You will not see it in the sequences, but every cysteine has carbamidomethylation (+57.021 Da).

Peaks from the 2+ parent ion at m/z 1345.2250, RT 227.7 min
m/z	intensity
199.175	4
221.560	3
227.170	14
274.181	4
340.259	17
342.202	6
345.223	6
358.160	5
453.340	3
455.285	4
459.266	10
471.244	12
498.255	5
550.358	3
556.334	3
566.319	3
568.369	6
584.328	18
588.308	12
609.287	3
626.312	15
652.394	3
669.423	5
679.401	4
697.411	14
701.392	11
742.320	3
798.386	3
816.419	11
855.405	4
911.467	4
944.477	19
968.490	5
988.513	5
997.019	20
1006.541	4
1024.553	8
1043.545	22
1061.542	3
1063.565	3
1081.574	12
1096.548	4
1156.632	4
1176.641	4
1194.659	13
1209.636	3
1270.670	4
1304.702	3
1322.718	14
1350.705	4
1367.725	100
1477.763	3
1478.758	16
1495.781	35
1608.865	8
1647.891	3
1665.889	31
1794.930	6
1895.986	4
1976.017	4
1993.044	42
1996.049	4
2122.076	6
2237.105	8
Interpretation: LLLLDEPTEGIQPNIVQDIENAVR (confident, 99%)
Modified residues: none; Chemical formula: C118H197N31O40; Precursor error: +0.8 ppm; Matched intensity: 86%; Order taken from the database: A22-R24
Annotated peaks: y3 (345.223) | y4 (459.266) | y5 (588.308) | y6 (701.392) | y7 (816.419) | y8 (944.477) | y9 (1043.545) | y10 (1156.632) | y11 (1270.670) | y12 (1367.725) | y13 (1495.781) | y14 (1608.865) | y15 (1665.889) | y16 (1794.930) | y17 (1895.986) | y18 (1993.044) | y18 2+ (997.019) | y19 (2122.076) | y19 2+ (1061.542) | y20 (2237.105) | b3 (340.259) | b4 (453.340) | b5 (568.369) | b6 (697.411) | b9 (1024.553) | b10 (1081.574) | b11 (1194.659) | b12 (1322.718) | y12-NH3 (1350.705) | y13-H2O (1477.763) | y13-NH3 (1478.758) | y15-H2O (1647.891) | y18-NH3 (1976.017) | y18-NH3 2+ (988.513) | b5-H2O (550.358) | b6-H2O (679.401) | b9-H2O (1006.541) | b10-H2O (1063.565) | b11-H2O (1176.641) | b12-H2O (1304.702) | LLD internal (342.202) | LDE internal (358.160) | LLLD internal (455.285) | LLDE internal (471.244) | PTEGI internal (498.255) | PTEGIQ internal (626.312)

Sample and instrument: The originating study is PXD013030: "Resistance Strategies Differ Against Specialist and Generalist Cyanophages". Experimental condition: organism: Synechococcus; treatment: uninfected. Peptides were generated by digestion with trypsin. For these measurements the instrument was Q Exactive and fragmentation was done by HCD.